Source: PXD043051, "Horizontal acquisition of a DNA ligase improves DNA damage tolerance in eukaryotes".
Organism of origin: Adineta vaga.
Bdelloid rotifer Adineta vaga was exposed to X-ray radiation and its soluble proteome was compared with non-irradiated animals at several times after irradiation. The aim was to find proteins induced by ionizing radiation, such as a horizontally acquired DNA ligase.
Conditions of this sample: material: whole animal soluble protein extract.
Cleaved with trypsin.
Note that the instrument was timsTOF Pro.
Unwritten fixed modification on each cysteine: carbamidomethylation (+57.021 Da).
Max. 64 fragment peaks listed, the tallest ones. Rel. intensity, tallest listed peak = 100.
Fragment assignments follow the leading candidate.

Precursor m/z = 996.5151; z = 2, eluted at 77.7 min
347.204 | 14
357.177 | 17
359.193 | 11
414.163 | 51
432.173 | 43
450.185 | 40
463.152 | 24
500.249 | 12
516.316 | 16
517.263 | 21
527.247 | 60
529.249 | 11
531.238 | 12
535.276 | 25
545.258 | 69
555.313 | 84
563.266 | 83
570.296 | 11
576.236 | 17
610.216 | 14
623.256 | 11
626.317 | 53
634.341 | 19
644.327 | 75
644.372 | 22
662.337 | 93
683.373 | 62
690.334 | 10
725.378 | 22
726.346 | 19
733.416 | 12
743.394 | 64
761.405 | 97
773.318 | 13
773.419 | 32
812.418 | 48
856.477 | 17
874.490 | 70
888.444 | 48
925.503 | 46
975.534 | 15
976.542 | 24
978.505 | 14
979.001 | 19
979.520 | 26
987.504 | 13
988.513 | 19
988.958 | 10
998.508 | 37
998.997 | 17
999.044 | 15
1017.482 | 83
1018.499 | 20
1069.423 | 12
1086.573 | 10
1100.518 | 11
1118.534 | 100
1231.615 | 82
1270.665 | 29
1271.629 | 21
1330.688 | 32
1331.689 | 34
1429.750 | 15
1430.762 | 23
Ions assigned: 516.316: y4 | 644.372: y5 | 773.419: y6 | 1017.482: y8 | 1118.534: y9 | 1231.615: y10 | 1330.688: y11 | 1429.750: y12 | 450.185: b5 | 563.266: b6 | 662.337: b7 | 761.405: b8 | 874.490: b9 | 975.534: b10 | 1100.518: y9-H2O | 432.173: b5-H2O | 545.258: b6-H2O | 644.327: b7-H2O | 743.394: b8-H2O | 856.477: b9-H2O | 535.276: a6 | 634.341: a7 | 987.504: precursor-H2O++ | 357.177: int QDI | 1331.689: y11 isotope | 1430.762: y12 isotope
Top hit: SSSSTIVVLTDEEQDILR [90%] or SSSSTIVVLTEDEQDILR [10%]
Mods: none | Formula: C83H142N22O34 | Precursor mass error: +4.9 ppm | Intensity explained: 55% | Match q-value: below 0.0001 | Precursor neutral mass: 1991.016 Da | Order taken from the database: S1-T5, D11-E12, D15-R18